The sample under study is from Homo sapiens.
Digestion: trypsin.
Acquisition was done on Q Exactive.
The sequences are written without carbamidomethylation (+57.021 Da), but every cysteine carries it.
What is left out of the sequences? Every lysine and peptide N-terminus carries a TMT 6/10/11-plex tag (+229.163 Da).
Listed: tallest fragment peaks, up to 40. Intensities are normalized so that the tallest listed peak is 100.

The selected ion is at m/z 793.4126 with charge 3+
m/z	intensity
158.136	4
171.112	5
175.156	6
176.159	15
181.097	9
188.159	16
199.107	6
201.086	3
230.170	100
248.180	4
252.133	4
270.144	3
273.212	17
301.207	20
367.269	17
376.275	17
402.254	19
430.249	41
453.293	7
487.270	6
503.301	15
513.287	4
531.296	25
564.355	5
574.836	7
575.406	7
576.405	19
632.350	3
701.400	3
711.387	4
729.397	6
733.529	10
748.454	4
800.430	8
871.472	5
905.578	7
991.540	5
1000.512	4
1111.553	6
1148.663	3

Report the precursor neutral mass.
The value is 2377.216 Da, the product of (m/z − 1.00728) and 3.

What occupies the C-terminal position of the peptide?
Lysine [K].

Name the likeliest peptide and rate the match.
* AETPTAAEDDNEGDKK - 99%

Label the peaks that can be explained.
376.275 (y1); 733.529 (y2); 367.269 (y2²⁺); 905.578 (y4); 453.293 (y4²⁺); 1148.663 (y6); 574.836 (y6²⁺); 632.350 (y7²⁺); 301.207 (b1); 430.249 (b2); 531.296 (b3); 729.397 (b5); 800.430 (b6); 871.472 (b7); 1000.512 (b8); 513.287 (b3-H2O); 711.387 (b5-H2O); 273.212 (a1); 402.254 (a2); 503.301 (a3); 701.400 (a5); 171.112 (int TP-CO); 181.097 (int TP-H2O); 199.107 (int TP); 201.086 (int AE); 252.133 (int PTA-H2O); 270.144 (int PTA); 230.170 (intact tag)

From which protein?
Eukaryotic translation initiation factor 5B (EIF5B, O60841), residues 299 to 314.

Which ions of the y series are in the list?
y1, y2, y4, y6 and y7.